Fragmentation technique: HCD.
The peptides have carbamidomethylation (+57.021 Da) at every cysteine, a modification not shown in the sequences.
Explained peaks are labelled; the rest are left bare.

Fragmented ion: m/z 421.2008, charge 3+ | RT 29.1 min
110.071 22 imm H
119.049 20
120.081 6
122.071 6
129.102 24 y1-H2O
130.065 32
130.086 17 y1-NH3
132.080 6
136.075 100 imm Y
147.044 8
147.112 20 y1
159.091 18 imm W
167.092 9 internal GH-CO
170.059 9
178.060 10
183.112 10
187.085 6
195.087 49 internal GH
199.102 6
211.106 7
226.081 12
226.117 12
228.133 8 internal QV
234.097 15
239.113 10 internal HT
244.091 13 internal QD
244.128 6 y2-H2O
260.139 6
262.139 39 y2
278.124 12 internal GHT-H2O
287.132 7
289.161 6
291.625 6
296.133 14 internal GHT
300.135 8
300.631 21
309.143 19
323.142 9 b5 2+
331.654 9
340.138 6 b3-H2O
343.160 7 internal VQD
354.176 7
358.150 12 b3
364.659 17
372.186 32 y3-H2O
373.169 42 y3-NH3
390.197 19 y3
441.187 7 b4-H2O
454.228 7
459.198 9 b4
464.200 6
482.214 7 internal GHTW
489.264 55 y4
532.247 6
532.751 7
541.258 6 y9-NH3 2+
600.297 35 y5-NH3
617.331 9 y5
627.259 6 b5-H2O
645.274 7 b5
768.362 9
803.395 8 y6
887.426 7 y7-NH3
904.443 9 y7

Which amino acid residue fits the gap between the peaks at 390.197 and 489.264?
Peak-to-peak difference 99.067; matches valine (V), residue mass 99.068.

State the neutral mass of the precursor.
Result 1260.581 Da; calc: (m/z − 1.00728) × 3.

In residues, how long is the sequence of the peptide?
It contains 10 residues.

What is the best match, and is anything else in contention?
  YGHTWQVQDK (99%)

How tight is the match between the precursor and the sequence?
We calculate m/z 421.2035, so the error is -6.5 ppm.

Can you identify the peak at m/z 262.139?
The peak at m/z 262.139 is the ion y2, which here means the last 2 residues (DK), charge 1+.

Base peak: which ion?
m/z: 136.075 | Ion: imm Y | Description: the immonium ion of tyrosine

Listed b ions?
b3, b4 and b5.